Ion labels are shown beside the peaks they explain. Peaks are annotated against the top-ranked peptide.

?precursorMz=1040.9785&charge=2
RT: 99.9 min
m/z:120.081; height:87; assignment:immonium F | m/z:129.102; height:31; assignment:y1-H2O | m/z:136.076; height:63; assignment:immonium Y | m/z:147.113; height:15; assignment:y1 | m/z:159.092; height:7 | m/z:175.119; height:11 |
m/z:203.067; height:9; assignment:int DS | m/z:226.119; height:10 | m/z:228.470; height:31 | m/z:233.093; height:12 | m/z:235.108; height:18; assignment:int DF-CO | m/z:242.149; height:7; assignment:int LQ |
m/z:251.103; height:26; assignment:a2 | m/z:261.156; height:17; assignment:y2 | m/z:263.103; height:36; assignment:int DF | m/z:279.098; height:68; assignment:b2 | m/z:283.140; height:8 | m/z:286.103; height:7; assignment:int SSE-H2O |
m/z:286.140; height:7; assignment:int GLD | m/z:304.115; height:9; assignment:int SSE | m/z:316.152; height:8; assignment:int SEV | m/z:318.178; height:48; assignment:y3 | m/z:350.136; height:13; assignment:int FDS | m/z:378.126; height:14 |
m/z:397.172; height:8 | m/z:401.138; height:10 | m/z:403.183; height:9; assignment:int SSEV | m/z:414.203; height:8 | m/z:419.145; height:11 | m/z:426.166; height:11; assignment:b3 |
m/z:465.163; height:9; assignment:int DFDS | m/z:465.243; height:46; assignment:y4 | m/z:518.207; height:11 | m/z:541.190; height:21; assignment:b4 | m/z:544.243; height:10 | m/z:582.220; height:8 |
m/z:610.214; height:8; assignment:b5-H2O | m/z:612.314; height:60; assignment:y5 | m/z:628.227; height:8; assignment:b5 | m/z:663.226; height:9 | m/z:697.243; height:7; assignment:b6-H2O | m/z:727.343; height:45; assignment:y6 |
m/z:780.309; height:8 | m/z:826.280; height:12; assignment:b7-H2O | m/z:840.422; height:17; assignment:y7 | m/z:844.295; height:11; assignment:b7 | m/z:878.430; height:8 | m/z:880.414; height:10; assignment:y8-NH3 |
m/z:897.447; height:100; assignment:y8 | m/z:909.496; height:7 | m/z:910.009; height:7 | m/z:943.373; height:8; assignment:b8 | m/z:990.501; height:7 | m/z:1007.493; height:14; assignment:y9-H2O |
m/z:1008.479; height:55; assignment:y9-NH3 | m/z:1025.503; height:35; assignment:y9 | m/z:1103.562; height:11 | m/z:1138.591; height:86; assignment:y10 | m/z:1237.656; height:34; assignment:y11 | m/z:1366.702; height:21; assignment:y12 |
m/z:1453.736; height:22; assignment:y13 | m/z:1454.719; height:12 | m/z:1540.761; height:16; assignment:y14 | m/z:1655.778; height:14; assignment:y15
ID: YDFDSSEVLQGLDFFGNK (confident)
Calculated mass: 2079.9426 Da; Precursor mass error: -0.1 ppm; Bonds covered: 16 of 17; Protein match: Probable ATP-dependent RNA helicase DDX52 (DDX52, Q9Y2R4); Organism: Homo sapiens

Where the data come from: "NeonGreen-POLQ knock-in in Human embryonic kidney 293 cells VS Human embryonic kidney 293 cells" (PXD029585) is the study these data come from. Organism of origin: Homo sapiens. Sample details: strain: HEK-293T; material: nuclear extract; extract: mNeonGreen-Trap immunoprecipitation. The proteins had been digested by trypsin. The peptide ions were fragmented by HCD; the mass spectrometer was Orbitrap Exploris 480.